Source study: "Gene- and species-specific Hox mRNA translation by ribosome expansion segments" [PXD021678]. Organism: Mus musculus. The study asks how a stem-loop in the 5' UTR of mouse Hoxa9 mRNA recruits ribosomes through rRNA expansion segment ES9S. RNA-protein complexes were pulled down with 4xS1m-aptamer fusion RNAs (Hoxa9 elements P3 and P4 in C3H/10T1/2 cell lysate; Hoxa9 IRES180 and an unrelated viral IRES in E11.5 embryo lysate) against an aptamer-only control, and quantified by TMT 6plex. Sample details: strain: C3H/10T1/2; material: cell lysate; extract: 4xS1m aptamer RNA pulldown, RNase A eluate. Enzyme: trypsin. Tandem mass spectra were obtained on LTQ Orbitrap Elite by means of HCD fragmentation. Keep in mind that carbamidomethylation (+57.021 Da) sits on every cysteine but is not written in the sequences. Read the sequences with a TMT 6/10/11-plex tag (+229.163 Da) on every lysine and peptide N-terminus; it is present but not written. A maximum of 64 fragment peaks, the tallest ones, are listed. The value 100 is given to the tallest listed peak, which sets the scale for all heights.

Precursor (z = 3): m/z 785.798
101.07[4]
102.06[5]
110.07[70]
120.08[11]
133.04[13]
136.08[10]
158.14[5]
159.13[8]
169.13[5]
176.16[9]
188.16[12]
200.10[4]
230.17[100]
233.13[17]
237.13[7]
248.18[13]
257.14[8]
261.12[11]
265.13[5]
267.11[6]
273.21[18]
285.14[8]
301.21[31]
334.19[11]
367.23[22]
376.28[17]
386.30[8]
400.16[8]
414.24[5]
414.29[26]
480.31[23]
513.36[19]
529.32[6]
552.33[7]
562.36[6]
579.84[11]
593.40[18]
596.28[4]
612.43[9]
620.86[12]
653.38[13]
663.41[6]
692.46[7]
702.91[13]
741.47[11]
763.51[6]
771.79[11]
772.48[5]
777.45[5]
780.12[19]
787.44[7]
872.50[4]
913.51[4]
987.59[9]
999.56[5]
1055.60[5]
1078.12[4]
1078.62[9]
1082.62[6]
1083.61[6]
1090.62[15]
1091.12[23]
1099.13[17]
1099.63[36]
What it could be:
* ALVVEMSRPRPLNTWK 99%
Modifications: only the fixed ones
Monoisotopic mass: 2354.3662 Da
Share of listed intensity explained: 35%
Bond coverage: 11 of 15
Observed mass: 2354.372 Da
Order taken from the database: S7-R10, P11-L12
Ion assignments: 376.28 -> y1, 562.36 -> y2, 663.41 -> y3, 777.45 -> y4, 987.59 -> y6, 301.21 -> b1, 414.29 -> b2, 513.36 -> b3, 612.43 -> b4, 741.47 -> b5, 872.50 -> b6, 913.51 -> y13-NH3^2+, 273.21 -> a1, 386.30 -> a2, 780.12 -> p-NH3^3+, 102.06 -> immonium E, 230.17 -> tag ion